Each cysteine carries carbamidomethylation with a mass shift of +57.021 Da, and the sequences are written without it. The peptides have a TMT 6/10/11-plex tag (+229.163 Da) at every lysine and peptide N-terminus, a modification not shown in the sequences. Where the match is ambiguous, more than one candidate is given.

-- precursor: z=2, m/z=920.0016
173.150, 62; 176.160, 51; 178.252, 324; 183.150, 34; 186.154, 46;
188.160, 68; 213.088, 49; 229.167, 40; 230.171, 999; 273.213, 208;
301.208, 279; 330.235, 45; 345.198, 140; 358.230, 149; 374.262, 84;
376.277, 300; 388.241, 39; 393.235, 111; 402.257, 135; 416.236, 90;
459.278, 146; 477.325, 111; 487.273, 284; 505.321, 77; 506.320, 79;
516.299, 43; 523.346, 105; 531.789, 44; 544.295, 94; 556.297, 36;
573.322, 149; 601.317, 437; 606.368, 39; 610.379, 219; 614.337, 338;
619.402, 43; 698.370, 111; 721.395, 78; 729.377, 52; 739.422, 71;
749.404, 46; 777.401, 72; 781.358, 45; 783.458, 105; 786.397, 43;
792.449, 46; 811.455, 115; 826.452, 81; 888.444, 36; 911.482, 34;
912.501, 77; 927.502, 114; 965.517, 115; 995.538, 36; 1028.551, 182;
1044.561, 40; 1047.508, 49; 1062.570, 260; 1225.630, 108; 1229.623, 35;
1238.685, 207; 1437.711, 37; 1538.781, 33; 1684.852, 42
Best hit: AGENPLTTSESFK (firm, 99%)
Mods: only the fixed ones | Mass error: +3.2 ppm | Share of listed intensity explained: 59% | Bond coverage: 12 of 12
Marked peaks:
173.150, 62 unassigned; 176.160, 51 unassigned; 178.252, 324 unassigned; 183.150, 34 unassigned; 186.154, 46 unassigned;
188.160, 68 unassigned; 213.088, 49 unassigned; 229.167, 40 unassigned; 230.171, 999 cleaved tag; 273.213, 208 a1;
301.208, 279 b1; 330.235, 45 a2; 345.198, 140 unassigned; 358.230, 149 b2; 374.262, 84 unassigned;
376.277, 300 y1; 388.241, 39 unassigned; 393.235, 111 unassigned; 402.257, 135 unassigned; 416.236, 90 unassigned;
459.278, 146 a3; 477.325, 111 unassigned; 487.273, 284 b3; 505.321, 77 unassigned; 506.320, 79 y2-NH3;
516.299, 43 unassigned; 523.346, 105 y2; 531.789, 44 unassigned; 544.295, 94 unassigned; 556.297, 36 unassigned;
573.322, 149 a4; 601.317, 437 b4; 606.368, 39 unassigned; 610.379, 219 y3; 614.337, 338 unassigned;
619.402, 43 unassigned; 698.370, 111 b5; 721.395, 78 unassigned; 729.377, 52 unassigned; 739.422, 71 y4;
749.404, 46 unassigned; 777.401, 72 unassigned; 781.358, 45 unassigned; 783.458, 105 a6; 786.397, 43 unassigned;
792.449, 46 unassigned; 811.455, 115 b6; 826.452, 81 y5; 888.444, 36 unassigned; 911.482, 34 precursor-NH3^2;
912.501, 77 b7; 927.502, 114 y6; 965.517, 115 unassigned; 995.538, 36 b8-H2O; 1028.551, 182 y7;
1044.561, 40 unassigned; 1047.508, 49 unassigned; 1062.570, 260 unassigned; 1225.630, 108 unassigned; 1229.623, 35 b10;
1238.685, 207 y9; 1437.711, 37 unassigned; 1538.781, 33 unassigned; 1684.852, 42 unassigned

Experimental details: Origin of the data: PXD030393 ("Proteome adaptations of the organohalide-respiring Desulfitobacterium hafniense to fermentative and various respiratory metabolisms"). Sample origin: Desulfitobacterium hafniense DCB-2. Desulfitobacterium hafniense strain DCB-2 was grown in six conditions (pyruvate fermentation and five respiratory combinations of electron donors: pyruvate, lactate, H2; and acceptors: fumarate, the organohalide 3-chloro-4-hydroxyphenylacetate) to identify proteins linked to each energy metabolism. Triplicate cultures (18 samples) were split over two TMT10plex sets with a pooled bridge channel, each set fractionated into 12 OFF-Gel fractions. Experimental condition: strain: DCB-2; material: cells; extract: OFF-Gel peptide fraction; fraction: 01. Digestion protease: trypsin. The peptide ions were fragmented by HCD; the mass spectrometer was Orbitrap Fusion Lumos.